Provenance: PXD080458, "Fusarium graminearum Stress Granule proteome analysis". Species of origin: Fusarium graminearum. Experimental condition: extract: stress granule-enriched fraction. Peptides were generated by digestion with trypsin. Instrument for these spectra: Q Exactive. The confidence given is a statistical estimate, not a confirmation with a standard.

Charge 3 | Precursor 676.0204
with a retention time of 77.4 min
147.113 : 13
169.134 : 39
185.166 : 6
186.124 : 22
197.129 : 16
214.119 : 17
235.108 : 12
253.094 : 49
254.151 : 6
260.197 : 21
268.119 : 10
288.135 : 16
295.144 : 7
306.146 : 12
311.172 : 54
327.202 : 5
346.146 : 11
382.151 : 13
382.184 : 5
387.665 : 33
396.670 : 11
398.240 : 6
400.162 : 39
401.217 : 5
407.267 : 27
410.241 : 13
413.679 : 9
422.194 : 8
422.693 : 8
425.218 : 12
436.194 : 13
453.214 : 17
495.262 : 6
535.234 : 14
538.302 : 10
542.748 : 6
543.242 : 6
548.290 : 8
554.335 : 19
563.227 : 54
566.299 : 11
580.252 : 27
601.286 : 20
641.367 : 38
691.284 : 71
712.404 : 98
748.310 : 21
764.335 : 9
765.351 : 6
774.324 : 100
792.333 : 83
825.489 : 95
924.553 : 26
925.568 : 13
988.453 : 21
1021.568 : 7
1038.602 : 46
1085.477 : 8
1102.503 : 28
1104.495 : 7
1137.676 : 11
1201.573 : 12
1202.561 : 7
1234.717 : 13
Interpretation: HDFYQTPVNVIASFFLK - 0.99
Chemical formula: C98H140N22O25
Calculated mass: 2025.0360 Da
Precursor error: +1.7 ppm
Bonds covered: 15 of 16
From protein: CORD and CS domain-containing protein (FUG_LOCUS257655, A0A2H3GCF7)
Position in protein: 212-228
Measured neutral mass: 2025.039 Da
Peak assignments:
ion	m/z
y(1)+	147.113
int. PV-CO	169.134
int. VN-CO	186.124
int. PV	197.129
int. VN	214.119
int. SF	235.108
b(2)+	253.094
y(2)+	260.197
int. ASF-H2O	288.135
int. FF	295.144
int. ASF	306.146
int. PVN	311.172
int. NVI	327.202
b(5)++	346.146
b(3)-H2O+	382.151
b(6)-H2O++	387.665
b(6)++	396.670
int. NVIA	398.240
b(3)+	400.162
y(3)+	407.267
int. PVNV	410.241
b(7)-H2O++	436.194
int. ASFF	453.214
int. SFFL	495.262
a(4)+	535.234
b(9)-H2O++	542.748
b(9)-NH3++	543.242
y(4)+	554.335
b(4)+	563.227
b(10)++	601.286
y(5)+	641.367
b(5)+	691.284
y(6)+	712.404
a(6)+	764.335
b(6)-H2O+	774.324
b(6)+	792.333
y(7)+	825.489
y(8)+	924.553
b(8)+	988.453
y(9)-NH3+	1021.568
y(9)+	1038.602
b(9)-NH3+	1085.477
b(9)+	1102.503
y(10)+	1137.676
b(10)+	1201.573
y(11)+	1234.717